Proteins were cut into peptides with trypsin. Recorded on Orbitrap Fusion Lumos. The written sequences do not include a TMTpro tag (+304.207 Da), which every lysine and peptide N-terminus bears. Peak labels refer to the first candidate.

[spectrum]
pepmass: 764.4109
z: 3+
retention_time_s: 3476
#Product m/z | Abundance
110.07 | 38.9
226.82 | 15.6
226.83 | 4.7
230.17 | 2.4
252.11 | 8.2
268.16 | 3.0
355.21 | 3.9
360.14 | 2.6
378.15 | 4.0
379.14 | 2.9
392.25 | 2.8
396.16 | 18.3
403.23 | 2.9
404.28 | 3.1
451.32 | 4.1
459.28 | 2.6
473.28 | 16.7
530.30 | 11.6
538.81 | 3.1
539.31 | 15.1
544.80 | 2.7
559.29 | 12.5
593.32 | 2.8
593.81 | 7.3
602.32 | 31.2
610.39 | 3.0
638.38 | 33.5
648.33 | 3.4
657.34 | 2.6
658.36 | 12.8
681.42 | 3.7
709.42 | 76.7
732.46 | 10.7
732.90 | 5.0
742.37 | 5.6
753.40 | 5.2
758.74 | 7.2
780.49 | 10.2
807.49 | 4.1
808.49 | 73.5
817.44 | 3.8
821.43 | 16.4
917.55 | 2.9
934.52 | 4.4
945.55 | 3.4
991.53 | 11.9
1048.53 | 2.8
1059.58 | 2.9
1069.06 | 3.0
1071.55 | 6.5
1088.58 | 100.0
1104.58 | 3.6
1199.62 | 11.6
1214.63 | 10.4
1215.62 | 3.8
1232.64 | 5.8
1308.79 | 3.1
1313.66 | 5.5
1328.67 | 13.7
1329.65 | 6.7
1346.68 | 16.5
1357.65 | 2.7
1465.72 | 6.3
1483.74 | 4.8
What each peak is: no ion series assigned
Sequences that fit: unidentified
Precursor neutral mass: 2290.211 Da